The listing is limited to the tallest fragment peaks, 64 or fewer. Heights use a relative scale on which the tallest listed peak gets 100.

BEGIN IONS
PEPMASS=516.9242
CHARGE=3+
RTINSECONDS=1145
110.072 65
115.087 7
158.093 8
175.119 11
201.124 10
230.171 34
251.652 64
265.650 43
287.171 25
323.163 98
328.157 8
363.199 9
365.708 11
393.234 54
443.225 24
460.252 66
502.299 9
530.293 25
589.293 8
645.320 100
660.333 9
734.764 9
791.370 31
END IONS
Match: [TMT6plex]-YHDIMAEPTSR (0.99)
Modifications: a TMT 6/10/11-plex tag on the N-terminus; Chemical formula: C64[13C]4H106N17[15N]O21S; Calculated monoisotopic mass: 1547.7605 Da; Error: -6.3 ppm; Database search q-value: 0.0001; Protein's organism: Danio rerio; Observed mass: 1547.751 Da; Order not fixed by the main ion series: T9-S10
Peaks accounted for: 645.320 b3, 323.163 b3++, 460.252 y4, 110.072 H immonium, 393.234 b1, 265.650 b2++, 230.171 tag ion, 791.370 y7, 530.293 b2, 443.225 y4-NH3, 175.119 y1, 660.333 y6, 363.199 y3, 502.299 a2, 589.293 y5, 158.093 y1-NH3

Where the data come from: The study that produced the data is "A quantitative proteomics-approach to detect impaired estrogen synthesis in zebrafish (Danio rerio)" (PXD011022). Taxonomy: Danio rerio. Sample conditions: material: liver; time: 21 days exposure. Protease: trypsin. Spectra were acquired on Q Exactive.